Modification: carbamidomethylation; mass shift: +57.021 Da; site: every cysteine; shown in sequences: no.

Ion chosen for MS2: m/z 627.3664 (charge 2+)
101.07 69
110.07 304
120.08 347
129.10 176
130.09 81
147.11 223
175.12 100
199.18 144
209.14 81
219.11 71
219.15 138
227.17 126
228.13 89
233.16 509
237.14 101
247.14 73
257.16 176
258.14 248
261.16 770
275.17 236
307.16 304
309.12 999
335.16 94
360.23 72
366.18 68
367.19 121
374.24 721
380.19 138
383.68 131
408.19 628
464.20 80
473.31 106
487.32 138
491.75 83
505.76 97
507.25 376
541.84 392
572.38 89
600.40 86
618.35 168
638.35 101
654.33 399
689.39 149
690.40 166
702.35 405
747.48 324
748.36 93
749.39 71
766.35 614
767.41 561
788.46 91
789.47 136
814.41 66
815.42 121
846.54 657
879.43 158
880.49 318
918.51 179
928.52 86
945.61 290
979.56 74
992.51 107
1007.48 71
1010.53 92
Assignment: (ac)-EHVVFLIVQK
Posterior probability: 90%
PTMs: acetylation on the N-terminus | Monoisotopic mass: 1252.7180 Da | Precursor error: +0.2 ppm | Intensity explained: 72% | Bonds covered: 9 of 9 | Stretches of unproven order: none
Fragment assignments: 101.07: imm. Q, 110.07: imm. H, 120.08: imm. F, 129.10: y1-H2O, 130.09: y1-NH3, 147.11: y1, 199.18: int LI-CO, 209.14: int HV-CO, 219.15: int VF-CO, 227.17: int LI, 228.13: int VQ, 233.16: int FL-CO, 237.14: int HV, 247.14: int VF, 257.16: y2-H2O, 258.14: y2-NH3, 261.16: int FL, 275.17: y2, 309.12: b2, 360.23: int VFL, 374.24: y3, 380.19: a3, 408.19: b3, 473.31: y8^2, 487.32: y4, 507.25: b4, 541.84: y9^2, 600.40: y5, 654.33: b5, 747.48: y6, 749.39: b6-H2O, 767.41: b6, 846.54: y7, 880.49: b7, 945.61: y8, 979.56: b8

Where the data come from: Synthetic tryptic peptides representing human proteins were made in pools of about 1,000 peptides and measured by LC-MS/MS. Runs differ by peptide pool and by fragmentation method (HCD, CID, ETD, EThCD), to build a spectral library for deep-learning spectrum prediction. Recorded for this sample: run type: standard; material: synthetic tryptic peptide pool. MS2 spectra: HCD, acquired on Orbitrap Fusion ETD. These are synthetic peptides, not a digest.